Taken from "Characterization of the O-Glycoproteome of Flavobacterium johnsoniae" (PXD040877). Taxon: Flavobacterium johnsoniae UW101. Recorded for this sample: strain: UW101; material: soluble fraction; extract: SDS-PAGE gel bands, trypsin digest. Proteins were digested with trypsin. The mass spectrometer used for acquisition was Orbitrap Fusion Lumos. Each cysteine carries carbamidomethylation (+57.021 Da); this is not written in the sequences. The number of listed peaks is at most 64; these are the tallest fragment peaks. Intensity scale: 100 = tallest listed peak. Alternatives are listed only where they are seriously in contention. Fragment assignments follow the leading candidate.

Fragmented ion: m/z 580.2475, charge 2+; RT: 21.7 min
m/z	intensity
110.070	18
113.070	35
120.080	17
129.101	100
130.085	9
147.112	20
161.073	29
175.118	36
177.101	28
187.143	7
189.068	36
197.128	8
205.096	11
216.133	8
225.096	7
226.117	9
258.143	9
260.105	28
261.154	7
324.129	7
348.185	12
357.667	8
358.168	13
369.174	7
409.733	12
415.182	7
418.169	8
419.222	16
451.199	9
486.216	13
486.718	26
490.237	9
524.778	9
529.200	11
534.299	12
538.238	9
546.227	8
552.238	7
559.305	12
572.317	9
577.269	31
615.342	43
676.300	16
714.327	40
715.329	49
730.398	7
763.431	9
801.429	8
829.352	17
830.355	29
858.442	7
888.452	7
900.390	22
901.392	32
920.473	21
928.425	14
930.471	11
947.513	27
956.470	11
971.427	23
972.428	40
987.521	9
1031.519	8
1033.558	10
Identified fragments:
mz,ion
175.118,y(1)
490.237,y(3)
577.269,y(4)
714.327,y(5)
357.667,y(5)^2
829.352,y(6)
415.182,y(6)^2
900.390,y(7)
971.427,y(8)
486.216,y(8)^2
189.068,b(2)
260.105,b(3)
161.073,a(2)
324.129,int ADH
110.070,imm. H
Peptide: GMAADHSWER, almost certain
Modified residues: none; Molecular formula: C48H70N16O16S; Calculated mass: 1158.4876 Da; Precursor mass error: -6.2 ppm; Explained intensity: 28%; Bond coverage: 7 of 9; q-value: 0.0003; Protein: Glycogen synthase (glgA, A5FG96); Location: 448-457; Measured neutral mass: 1158.480 Da; Order not shown by the fragments: G1-M2, W8-E9